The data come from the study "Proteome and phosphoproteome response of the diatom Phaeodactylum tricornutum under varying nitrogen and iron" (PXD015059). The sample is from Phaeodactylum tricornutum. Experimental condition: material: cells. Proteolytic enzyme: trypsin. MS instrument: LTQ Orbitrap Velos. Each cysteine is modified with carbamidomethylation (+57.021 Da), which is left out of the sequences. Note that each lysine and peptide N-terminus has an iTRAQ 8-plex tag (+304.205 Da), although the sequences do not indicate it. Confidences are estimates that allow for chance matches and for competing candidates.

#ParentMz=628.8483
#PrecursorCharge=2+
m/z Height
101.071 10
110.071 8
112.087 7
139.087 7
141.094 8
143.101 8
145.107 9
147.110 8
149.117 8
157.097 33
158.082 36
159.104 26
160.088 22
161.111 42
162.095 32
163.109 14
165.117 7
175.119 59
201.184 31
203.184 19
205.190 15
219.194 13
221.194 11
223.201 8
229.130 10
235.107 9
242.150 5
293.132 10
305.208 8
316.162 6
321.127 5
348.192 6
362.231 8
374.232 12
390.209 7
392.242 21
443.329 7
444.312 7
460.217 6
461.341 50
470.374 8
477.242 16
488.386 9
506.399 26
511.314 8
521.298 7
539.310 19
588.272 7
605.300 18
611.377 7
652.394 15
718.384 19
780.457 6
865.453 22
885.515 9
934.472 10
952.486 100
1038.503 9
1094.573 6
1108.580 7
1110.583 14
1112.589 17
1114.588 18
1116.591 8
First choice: SFLQSGSAR (confident, 99%)
Formula: C47[13C]7H89N16[15N]O17; Precursor error: -0.6 ppm; Cleavages seen: 6 of 8; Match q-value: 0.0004; Species: Phaeodactylum tricornutum
Annotation: 175.119 = y(1), 390.209 = y(4), 477.242 = y(5), 605.300 = y(6), 718.384 = y(7), 865.453 = y(8), 392.242 = b(1), 539.310 = b(2), 652.394 = b(3), 780.457 = b(4), 229.130 = y(2)-NH3, 316.162 = y(3)-NH3, 460.217 = y(5)-NH3, 588.272 = y(6)-NH3, 521.298 = b(2)-H2O, 511.314 = a(2), 101.071 = Imm-Q, 112.087 = Imm-R-NH3